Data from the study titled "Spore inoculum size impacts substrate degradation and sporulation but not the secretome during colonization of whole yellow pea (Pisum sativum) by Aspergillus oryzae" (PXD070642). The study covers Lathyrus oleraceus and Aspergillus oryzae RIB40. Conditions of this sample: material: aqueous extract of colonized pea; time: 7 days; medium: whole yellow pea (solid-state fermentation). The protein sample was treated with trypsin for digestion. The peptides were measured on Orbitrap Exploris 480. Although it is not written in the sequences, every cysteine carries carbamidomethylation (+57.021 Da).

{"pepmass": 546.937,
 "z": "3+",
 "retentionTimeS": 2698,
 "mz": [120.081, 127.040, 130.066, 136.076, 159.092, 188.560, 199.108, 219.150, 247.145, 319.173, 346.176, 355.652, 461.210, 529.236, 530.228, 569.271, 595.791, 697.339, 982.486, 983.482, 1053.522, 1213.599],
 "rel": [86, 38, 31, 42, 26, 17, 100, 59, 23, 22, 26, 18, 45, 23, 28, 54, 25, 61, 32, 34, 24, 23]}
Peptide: VFTTHAWVQSYGSR
Estimated confidence: 0.99
Calculated mass: 1637.7950 Da
Intensity explained: 58%
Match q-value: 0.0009
Protein match: 5-methyltetrahydropteroyltriglutamate--homocysteine S-methyltransferase (AO090023000837, Q2UGH7)
Observed mass: 1637.789 Da
Termini: one end was not made by the enzyme
Order taken from the database: V1-F2, W7-V8, S10-Y11, G12-R14
Peak assignments:
120.081  immonium F
697.339  y6
219.150  a2
569.271  y5
136.076  immonium Y
983.482  y8 13C
982.486  y8
159.092  immonium W
595.791  y10++
1053.522  y9
247.145  b2
319.173  y3